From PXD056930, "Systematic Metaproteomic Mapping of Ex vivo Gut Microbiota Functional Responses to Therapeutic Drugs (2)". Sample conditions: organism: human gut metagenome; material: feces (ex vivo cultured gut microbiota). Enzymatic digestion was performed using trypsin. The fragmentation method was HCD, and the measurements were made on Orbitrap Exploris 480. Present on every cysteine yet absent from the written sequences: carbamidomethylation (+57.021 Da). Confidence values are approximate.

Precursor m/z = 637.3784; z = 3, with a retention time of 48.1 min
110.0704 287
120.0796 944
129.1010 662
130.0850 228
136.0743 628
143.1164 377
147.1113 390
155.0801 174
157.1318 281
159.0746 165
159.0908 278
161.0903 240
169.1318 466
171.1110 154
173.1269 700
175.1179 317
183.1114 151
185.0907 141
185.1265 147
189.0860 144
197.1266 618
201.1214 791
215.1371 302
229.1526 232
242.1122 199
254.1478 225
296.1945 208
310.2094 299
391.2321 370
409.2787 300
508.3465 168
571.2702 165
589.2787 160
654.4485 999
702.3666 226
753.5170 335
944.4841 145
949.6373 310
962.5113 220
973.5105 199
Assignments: 129.1010 = y1-H2O, 130.0850 = y1-NH3, 147.1113 = y1, 161.0903 = a2, 173.1269 = y3++, 189.0860 = b2, 229.1526 = y2-NH3, 242.1122 = b3-H2O, 254.1478 = GPV internal, 296.1945 = PVV internal, 310.2094 = PVI internal, 409.2787 = VPVI internal, 508.3465 = PVIVV internal, 571.2702 = b6-H2O, 589.2787 = b6, 654.4485 = y6, 702.3666 = b7, 753.5170 = y7, 949.6373 = y9
Call: TSAESILTTGPVVPVIVVK, very likely
Chemical formula: C87H152N20O27
Calculated mass: 1909.1136 Da
Explained intensity: 46%
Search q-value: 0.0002
Measured neutral mass: 1909.113 Da
Residues the ladder does not order: T1-S2, A3-I6, T8-G10, P11-V12, P14-I16